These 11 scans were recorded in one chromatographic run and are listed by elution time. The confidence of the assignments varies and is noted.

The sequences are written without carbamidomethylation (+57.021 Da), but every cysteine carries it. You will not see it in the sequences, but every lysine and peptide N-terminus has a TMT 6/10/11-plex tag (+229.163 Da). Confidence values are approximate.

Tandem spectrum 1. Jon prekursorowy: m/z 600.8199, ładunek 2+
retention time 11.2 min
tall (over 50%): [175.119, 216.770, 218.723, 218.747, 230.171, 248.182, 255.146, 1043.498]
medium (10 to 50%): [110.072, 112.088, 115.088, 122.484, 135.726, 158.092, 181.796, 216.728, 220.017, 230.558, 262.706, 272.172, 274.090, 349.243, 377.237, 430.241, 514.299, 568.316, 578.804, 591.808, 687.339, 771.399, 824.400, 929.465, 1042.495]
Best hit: FHQQ[Deamidated]GTPR (prob. 0.80) / FHQ[Deamidated]QGTPR (prob. 0.15)
Precursor neutral mass: 1199.625 Da
Ions assigned (first sequence): Imm-H at 110.072 | Imm-R-NH3 at 112.088 | y1-NH3 at 158.092 | y1 at 175.119 | whole tag at 230.171 | y2-NH3 at 255.146 | y2 at 272.172 | a1 at 349.243 | b1 at 377.237 | y4 at 430.241 | b2 at 514.299 | p-H2O^2 at 591.808 | y6 at 687.339 | b4 at 771.399 | y7 at 824.400 | b6 at 929.465

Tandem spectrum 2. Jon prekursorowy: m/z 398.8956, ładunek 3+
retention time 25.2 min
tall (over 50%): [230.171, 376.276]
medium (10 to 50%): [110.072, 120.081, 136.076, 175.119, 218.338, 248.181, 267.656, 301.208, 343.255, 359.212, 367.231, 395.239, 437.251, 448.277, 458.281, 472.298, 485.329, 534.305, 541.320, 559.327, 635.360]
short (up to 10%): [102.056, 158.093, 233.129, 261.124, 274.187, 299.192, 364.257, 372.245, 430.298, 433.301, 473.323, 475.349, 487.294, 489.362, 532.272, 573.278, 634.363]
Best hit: EVTTPYVR picked at isotope +1 (prob. 0.90)
Formula: C51[13C]4H89N12[15N]O16; Calculated monoisotopic mass: 1192.6655 Da; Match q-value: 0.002; Precursor neutral mass: 1193.665 Da (M+1 peak)
Ions assigned: Imm-E at 102.056 | Imm-Y at 136.076 | y1-NH3 at 158.093 | y1 at 175.119 | whole tag at 230.171 | y4^2 at 267.656 | y2 at 274.187 | b1 at 359.212 | y3 at 437.251 | b2 at 458.281 | y4 at 534.305 | b3-H2O at 541.320 | b3 at 559.327

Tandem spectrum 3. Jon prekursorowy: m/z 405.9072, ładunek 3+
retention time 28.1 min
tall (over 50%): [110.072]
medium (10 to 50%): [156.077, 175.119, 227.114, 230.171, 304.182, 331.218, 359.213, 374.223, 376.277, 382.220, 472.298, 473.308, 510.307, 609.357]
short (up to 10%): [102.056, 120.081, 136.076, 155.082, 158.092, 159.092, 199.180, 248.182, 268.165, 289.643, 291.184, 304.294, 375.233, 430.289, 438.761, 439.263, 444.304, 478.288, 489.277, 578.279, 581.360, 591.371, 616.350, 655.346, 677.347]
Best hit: ELHPGLLAH (prob. 0.99)
Formula: C53[13C]4H91N14[15N]O14; Calculated monoisotopic mass: 1214.6974 Da; Error: +1.9 ppm; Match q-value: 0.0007; Precursor neutral mass: 1214.700 Da
Ions assigned: Imm-E at 102.056 | Imm-H at 110.072 | internal PG at 155.082 | y1 at 156.077 | y2 at 227.114 | whole tag at 230.171 | internal PGL at 268.165 | y6^2 at 304.182 | a1 at 331.218 | b1 at 359.213 | b5^2 at 382.220 | b6^2 at 438.761 | b6^2 M+1 at 439.263 | a2 at 444.304 | b2 at 472.298 | y5 at 510.307 | a3 at 581.360 | b3 at 609.357

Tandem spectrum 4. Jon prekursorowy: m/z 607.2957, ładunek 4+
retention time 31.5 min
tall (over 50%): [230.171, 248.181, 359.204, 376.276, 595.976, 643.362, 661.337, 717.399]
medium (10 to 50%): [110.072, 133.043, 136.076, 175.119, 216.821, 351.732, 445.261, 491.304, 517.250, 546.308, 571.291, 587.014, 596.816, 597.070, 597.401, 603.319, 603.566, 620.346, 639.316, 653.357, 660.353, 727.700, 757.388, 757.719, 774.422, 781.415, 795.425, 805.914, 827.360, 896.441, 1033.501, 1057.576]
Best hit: SQTN[Deamidated]LTNCPFHDQPHLMR (prob. 0.90) / SQTNLTN[Deamidated]CPFHDQPHLMR (prob. 0.05)
Formula: C100[13C]4H161N30[15N]O32S2; Calculated monoisotopic mass: 2425.1470 Da; Error: +2.8 ppm; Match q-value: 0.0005; Precursor neutral mass: 2425.154 Da
Ions assigned (first sequence): Imm-H at 110.072 | Imm-C(cam) at 133.043 | y1 at 175.119 | whole tag at 230.171 | b2 at 445.261 | y8^2 at 517.250 | b3 at 546.308 | y10^2 at 639.316 | y5 at 653.357 | b4 at 661.337 | b5-NH3 at 757.388 | b5 at 774.422 | y6 at 781.415 | y7 at 896.441 | y8 at 1033.501

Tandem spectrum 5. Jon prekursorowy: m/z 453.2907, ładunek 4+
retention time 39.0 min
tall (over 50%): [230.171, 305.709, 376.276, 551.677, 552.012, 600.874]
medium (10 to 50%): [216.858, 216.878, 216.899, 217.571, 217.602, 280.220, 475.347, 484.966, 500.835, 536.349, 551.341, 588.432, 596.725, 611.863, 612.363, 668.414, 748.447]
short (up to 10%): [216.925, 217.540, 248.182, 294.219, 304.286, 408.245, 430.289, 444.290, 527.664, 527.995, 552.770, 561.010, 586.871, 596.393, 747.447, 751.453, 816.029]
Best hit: KQTALAELVK and a sodium ion in place of a proton (+21.982 Da), position not fixed by the fragments (prob. 0.90)
Precursor neutral mass: 1809.134 Da
Ions assigned: whole tag at 230.171 | b1^2 at 294.219 | y1 at 376.276 | b4^2 at 444.290 | y2 at 475.347 | b5^2 at 500.835 | b6^2 at 536.349 | y3 at 588.432 | b7^2 at 611.863 | y9^2 at 612.363 | b8^2 at 668.414

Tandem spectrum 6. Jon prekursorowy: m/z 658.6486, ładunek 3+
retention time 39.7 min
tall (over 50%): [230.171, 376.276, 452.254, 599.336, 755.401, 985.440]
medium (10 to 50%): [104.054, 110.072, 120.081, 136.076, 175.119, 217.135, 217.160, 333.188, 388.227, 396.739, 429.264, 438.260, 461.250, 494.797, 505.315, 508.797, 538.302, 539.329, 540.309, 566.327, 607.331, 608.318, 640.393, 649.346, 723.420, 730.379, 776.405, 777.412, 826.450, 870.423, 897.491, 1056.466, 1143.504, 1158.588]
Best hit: PSQGMTSADDFFQGTR (prob. 0.99)
Formula: C81[13C]4H129N22[15N]O29S; Calculated monoisotopic mass: 1972.9152 Da; Error: +4.4 ppm; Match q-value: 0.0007; Precursor neutral mass: 1972.924 Da
Ions assigned: Imm-M at 104.054 | Imm-F at 120.081 | y1 at 175.119 | whole tag at 230.171 | y3 at 333.188 | y4 at 461.250 | b4 at 599.336 | y5 at 608.318 | b5 at 730.379 | y7 at 870.423 | y8 at 985.440 | y9 at 1056.466 | y10 at 1143.504

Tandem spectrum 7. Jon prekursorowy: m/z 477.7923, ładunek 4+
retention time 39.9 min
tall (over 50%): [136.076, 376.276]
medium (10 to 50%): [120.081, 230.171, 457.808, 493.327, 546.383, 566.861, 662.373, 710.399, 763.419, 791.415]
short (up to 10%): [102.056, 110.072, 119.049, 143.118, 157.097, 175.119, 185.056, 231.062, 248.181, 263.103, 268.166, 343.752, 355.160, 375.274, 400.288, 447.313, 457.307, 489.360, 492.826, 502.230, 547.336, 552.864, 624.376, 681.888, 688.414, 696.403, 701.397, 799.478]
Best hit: KVIN[Deamidated]AFDDGLK (prob. 0.98)
Formula: C79[13C]12H149N16[15N]3O24; Calculated monoisotopic mass: 1907.1336 Da; Error: +3.4 ppm; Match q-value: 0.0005; Precursor neutral mass: 1907.140 Da
Ions assigned: Imm-F at 120.081 | whole tag at 230.171 | internal DD at 231.062 | internal FD at 263.103 | b2^2 at 343.752 | y1 at 376.276 | b4^2 at 457.808 | y2 at 489.360 | b5^2 at 493.327 | y3 at 546.383 | b6^2 at 566.861 | b7^2 at 624.376 | b8^2 at 681.888 | b9-H2O^2 at 701.397 | b9^2 at 710.399

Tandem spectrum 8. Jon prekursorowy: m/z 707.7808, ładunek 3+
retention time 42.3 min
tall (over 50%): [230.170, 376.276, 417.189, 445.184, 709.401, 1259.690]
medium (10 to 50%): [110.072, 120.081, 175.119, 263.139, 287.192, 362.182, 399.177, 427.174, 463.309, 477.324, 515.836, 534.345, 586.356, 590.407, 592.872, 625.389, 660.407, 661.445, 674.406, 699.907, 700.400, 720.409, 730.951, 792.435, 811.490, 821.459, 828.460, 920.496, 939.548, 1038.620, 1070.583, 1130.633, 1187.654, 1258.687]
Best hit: KLTASAPGYLAITK (prob. 0.99)
Formula: C90[13C]12H172N19[15N]3O25; Calculated monoisotopic mass: 2120.3178 Da; Error: +1.3 ppm; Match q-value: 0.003; Precursor neutral mass: 2120.321 Da
Ions assigned: whole tag at 230.170 | y3-NH3^2 at 287.192 | y1 at 376.276 | y2 at 477.324 | b6^2 at 515.836 | y3 at 590.407 | b8^2 at 592.872 | y4 at 661.445 | b9^2 at 674.406 | b10^2 at 730.951

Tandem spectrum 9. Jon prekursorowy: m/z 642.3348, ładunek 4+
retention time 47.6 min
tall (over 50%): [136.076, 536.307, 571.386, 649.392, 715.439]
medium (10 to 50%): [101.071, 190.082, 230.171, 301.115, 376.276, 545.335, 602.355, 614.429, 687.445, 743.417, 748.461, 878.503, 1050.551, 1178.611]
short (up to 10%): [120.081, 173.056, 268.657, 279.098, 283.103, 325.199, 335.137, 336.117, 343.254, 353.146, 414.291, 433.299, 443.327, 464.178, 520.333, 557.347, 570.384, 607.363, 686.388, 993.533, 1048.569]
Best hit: DVLEGYN[Deamidated]GTIFAYGQTSSGK (prob. 0.65) / DVLEGYNGTIFAYGQ[Deamidated]TSSGK (prob. 0.20)
Precursor neutral mass: 2565.310 Da
Ions assigned (first sequence): Imm-Q at 101.071 | Imm-F at 120.081 | Imm-Y at 136.076 | whole tag at 230.171 | y1 at 376.276 | y2 at 433.299 | y3 at 520.333 | b3 at 557.347 | y4 at 607.363 | b4 at 686.388 | b5 at 743.417

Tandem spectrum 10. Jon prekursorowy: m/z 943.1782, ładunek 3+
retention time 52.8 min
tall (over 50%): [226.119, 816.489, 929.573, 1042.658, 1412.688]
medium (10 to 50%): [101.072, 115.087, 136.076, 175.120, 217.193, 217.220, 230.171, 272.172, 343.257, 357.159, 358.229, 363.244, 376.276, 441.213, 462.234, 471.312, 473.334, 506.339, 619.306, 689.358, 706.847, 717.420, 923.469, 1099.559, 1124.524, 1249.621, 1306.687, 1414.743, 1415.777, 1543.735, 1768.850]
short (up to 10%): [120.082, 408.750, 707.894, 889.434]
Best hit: ILTCVLLP[Oxidation]QMPSEPICQESLPR picked at isotope +1 (prob. 0.50) / ILTCVLLPQM[Oxidation]PSEPICQESLPR picked at isotope +1 (prob. 0.35)
Precursor neutral mass: 2826.513 Da (M+1 peak)
Ions assigned (first sequence): Imm-Q at 101.072 | y1 at 175.120 | whole tag at 230.171 | y2 at 272.172 | b1 at 343.257 | internal QMP at 357.159 | y12^2 at 706.847 | b4 at 717.420 | b5 at 816.489 | y7 at 889.434 | b6 at 929.573 | b7 at 1042.658 | y9 at 1099.559 | y12 at 1412.688 | y13 at 1543.735

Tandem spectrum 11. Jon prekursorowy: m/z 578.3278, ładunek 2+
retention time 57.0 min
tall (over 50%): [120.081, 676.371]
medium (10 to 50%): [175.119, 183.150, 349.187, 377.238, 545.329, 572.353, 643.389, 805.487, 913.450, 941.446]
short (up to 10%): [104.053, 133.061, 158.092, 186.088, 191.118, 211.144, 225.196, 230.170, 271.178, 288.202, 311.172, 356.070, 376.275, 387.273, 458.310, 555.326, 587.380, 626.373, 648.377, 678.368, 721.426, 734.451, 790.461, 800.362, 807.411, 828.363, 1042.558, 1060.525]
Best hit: MLLFAFAN (prob. 0.55)
Precursor neutral mass: 1154.641 Da
Ions assigned: Imm-M at 104.053 | Imm-F at 120.081 | y1 at 133.061 | y2-H2O at 186.088 | whole tag at 230.170 | b3 at 587.380 | b4 at 734.451 | b5 at 805.487

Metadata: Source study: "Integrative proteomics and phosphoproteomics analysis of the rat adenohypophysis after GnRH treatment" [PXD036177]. The origin of the sample is Rattus norvegicus. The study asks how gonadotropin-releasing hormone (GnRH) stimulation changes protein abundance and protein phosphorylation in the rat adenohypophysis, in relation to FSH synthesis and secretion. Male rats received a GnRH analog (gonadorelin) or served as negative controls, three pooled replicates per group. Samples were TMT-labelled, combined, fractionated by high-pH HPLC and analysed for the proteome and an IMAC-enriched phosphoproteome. Sample conditions: material: adenohypophysis; multiplexed conditions: negative control and GnRH (gonadorelin) treated. The peptides come from proteins digested with trypsin. Fragmentation was carried out by HCD, with Q Exactive HF as the instrument.